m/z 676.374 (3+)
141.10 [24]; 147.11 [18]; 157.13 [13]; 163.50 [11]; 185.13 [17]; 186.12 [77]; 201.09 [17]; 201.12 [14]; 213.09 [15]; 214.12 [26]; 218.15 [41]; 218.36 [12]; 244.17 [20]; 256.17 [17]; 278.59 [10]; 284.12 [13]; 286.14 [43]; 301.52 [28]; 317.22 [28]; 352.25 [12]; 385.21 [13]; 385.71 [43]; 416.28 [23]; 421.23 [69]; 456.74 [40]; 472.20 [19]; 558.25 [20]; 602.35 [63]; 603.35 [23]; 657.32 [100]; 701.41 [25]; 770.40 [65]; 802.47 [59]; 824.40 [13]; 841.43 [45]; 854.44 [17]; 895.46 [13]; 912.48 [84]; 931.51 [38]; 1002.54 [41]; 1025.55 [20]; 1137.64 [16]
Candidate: (cam)-KDADAVLAALAETVGEVVAK, 50%; or K(cam)DADAVLAALAETVGEVVAK, 35%
The doubt is over which residue is modified.
Source protein: HU family DNA-binding protein (OGH68_13450, A0ABY6I5X0)
Protein's organism: Streptomyces peucetius
Neutral mass: 2026.100 Da
Matched peaks under the best match:
147.11,y1
157.13,internal LA-CO
185.13,internal LA
186.12,b1
201.09,internal AE
201.12,y2-NH3
218.15,y2
284.12,b2-NH3
286.14,internal DAV
317.22,y3
385.21,internal ALAE
385.71,b7^2+
416.28,y4
421.23,b8^2+
456.74,b9^2+
558.25,b5
602.35,y6
657.32,b6
701.41,y7
770.40,b7
802.47,y8
824.40,b8-NH3
841.43,b8
895.46,b9-NH3
912.48,b9
931.51,y9
1002.54,y10
1025.55,b10

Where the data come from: The sample is from Streptomyces peucetius subsp. caesius. Digestion: trypsin. Acquired on Q Exactive HF with HCD.